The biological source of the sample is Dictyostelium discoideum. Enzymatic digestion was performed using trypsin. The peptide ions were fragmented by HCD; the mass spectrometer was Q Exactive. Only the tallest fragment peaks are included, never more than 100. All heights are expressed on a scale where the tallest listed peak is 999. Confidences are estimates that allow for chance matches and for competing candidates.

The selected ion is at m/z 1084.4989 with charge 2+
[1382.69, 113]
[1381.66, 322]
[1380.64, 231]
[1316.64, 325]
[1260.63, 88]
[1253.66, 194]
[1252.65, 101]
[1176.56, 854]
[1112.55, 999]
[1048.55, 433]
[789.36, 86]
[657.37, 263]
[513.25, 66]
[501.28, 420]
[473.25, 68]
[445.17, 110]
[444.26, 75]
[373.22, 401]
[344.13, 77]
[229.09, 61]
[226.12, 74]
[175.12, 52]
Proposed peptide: ITGGNDTEGFPM(+15.99)M(+15.99)QGVGAPTR
Reliability: 0.90
Also possible: nothing close
Modifications: oxidation on M12 and oxidation on M13
Elemental formula: C89H142N26O33S2
Calculated mass: 2166.9674 Da
Matched intensity: 75%
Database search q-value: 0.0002
Protein's organism: Dictyostelium discoideum
Residues whose order the peaks leave open: I1-E8, G9-F10, P11-Q14, G15-V16, P19-T20
Fragment annotation: 175.12 -> y1 | 226.12 -> int GAP | 229.09 -> int GGN | 373.22 -> y3 | 444.26 -> y4 | 501.28 -> y5 | 657.37 -> y7 | 1112.55 -> y11-CH4SO | 1176.56 -> y11 | 1316.64 -> y13-CH4SO | 1380.64 -> y13 | 1381.66 -> y13 isotope